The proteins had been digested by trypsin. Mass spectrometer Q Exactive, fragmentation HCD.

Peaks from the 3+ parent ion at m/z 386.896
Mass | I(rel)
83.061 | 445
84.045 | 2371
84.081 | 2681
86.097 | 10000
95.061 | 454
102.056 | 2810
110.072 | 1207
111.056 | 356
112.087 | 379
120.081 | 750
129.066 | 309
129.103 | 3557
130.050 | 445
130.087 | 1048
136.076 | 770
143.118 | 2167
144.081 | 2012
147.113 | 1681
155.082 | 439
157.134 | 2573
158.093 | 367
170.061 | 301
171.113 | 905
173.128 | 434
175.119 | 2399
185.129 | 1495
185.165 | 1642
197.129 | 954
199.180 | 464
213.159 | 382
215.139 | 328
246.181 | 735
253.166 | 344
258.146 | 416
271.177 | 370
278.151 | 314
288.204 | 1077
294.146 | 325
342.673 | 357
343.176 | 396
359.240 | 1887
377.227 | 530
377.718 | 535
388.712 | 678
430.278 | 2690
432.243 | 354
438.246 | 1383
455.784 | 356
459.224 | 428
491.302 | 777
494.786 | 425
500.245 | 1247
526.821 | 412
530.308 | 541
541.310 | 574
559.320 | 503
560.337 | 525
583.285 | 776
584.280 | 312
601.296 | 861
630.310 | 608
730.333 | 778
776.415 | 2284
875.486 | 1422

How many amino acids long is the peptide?
Peptide length = 11 residues.

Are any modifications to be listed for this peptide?
No modifications to list.

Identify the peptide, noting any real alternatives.
VAIVSEKGEVK - high

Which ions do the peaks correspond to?
86.097: imm L/I, 129.103: y1-H2O, 102.056: imm E, 84.081: imm K-NH3, 84.045: imm E-H2O, 776.415: y7, 143.118: a2, 147.113: y1, 875.486: y8, 438.246: y8^2, 130.087: y1-NH3, 171.113: b2, 246.181: y2, 388.712: y7^2, 530.308: y10^2, 560.337: y5, 494.786: y9^2, 432.243: y4
Probably co-isolated: LRDDTEAAIR (3+), giving 175.119: y1, 288.204: y2, 359.240: y3, 430.278: y4, 500.245: b4, 559.320: y5, 601.296: b5, 730.333: b6